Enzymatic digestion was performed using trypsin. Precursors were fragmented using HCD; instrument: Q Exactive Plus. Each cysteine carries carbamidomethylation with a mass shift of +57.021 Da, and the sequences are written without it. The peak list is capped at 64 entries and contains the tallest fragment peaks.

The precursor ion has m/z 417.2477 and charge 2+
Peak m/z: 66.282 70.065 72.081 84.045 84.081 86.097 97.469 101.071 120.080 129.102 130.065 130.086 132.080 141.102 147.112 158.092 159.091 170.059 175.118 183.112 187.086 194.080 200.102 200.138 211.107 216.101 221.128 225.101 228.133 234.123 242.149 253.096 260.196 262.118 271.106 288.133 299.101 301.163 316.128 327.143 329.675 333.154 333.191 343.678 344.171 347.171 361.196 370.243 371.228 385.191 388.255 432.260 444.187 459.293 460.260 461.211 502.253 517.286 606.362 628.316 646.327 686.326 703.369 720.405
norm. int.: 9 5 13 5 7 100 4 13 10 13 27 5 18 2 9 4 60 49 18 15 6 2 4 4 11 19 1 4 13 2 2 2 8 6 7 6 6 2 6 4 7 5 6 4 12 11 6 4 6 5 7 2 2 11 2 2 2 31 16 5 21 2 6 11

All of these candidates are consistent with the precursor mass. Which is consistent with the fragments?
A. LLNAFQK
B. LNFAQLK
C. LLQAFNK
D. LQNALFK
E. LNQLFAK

Option B. Matched b and y ion counts: 2 for A, 7 for B, 2 for C, 3 for D and 4 for E.

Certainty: very strong, 99%
Peaks accounted for: 84.045 imm(Q-NH3); 84.081 imm(K-NH3); 86.097 imm(L/I); 101.071 imm(Q); 120.080 imm(F); 129.102 y1-H2O; 130.086 y1-NH3; 147.112 y1; 200.138 a2; 211.107 b2-NH3; 228.133 b2; 260.196 y2; 333.154 int. NFA; 347.171 int. FAQ; 370.243 y3-H2O; 371.228 y3-NH3; 388.255 y3; 459.293 y4; 461.211 int. NFAQ; 606.362 y5; 720.405 y6